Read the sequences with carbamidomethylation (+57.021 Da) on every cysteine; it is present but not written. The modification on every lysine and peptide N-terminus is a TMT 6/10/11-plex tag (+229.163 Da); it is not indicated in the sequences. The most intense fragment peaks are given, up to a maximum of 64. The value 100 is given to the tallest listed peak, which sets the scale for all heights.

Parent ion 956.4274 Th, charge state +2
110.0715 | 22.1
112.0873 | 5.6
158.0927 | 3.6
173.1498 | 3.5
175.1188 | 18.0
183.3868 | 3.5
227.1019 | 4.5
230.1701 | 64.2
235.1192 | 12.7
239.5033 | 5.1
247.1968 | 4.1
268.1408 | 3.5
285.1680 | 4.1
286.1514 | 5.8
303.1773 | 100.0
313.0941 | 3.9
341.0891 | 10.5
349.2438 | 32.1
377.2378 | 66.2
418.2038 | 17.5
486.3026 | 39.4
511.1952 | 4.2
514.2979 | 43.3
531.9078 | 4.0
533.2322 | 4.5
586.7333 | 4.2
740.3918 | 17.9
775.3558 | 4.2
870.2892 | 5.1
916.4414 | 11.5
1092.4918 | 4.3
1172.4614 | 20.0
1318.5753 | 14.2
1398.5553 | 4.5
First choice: FHPEPY[+79.9663]GLEDDQR, probability 0.99
Formula: C79[13C]4H120N20[15N]O29P
Calculated monoisotopic mass: 1910.8403 Da
Bonds covered: 8 of 12
Species: Homo sapiens
Stretches of unproven order: P3-E4, P5-G7, L8-E9
What each peak is:
110.0715 | 22.1 "imm H"
112.0873 | 5.6 "imm R-NH3"
158.0927 | 3.6 "y1-NH3"
173.1498 | 3.5 "?"
175.1188 | 18.0 "y1"
183.3868 | 3.5 "?"
227.1019 | 4.5 "internal-PE"
230.1701 | 64.2 "whole tag"
235.1192 | 12.7 "internal-HP"
239.5033 | 5.1 "?"
247.1968 | 4.1 "?"
268.1408 | 3.5 "?"
285.1680 | 4.1 "y2-H2O"
286.1514 | 5.8 "y2-NH3"
303.1773 | 100.0 "y2"
313.0941 | 3.9 "internal-PY[+79.9663]-CO"
341.0891 | 10.5 "internal-PY[+79.9663]"
349.2438 | 32.1 "a1"
377.2378 | 66.2 "b1"
418.2038 | 17.5 "y3"
486.3026 | 39.4 "a2"
511.1952 | 4.2 "internal-PY[+79.9663]GL"
514.2979 | 43.3 "b2"
531.9078 | 4.0 "?"
533.2322 | 4.5 "y4"
586.7333 | 4.2 "y9^2"
740.3918 | 17.9 "b4"
775.3558 | 4.2 "y6"
870.2892 | 5.1 "?"
916.4414 | 11.5 "?"
1092.4918 | 4.3 "?"
1172.4614 | 20.0 "y9"
1318.5753 | 14.2 "?"
1398.5553 | 4.5 "y11"

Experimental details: Sample origin: Homo sapiens. Tryptic digestion, phosphotyrosine immunoprecipitation followed by IMAC enrichment; label-free LC-MS/MS on a Q Exactive. Experimental condition: material: epithelial cells; health: HER2-positive breast cancer; extract: phosphotyrosine immunoprecipitation and IMAC phosphopeptide enrichment. The protein sample was treated with trypsin for digestion. Note that the data were acquired on Q Exactive with HCD fragmentation.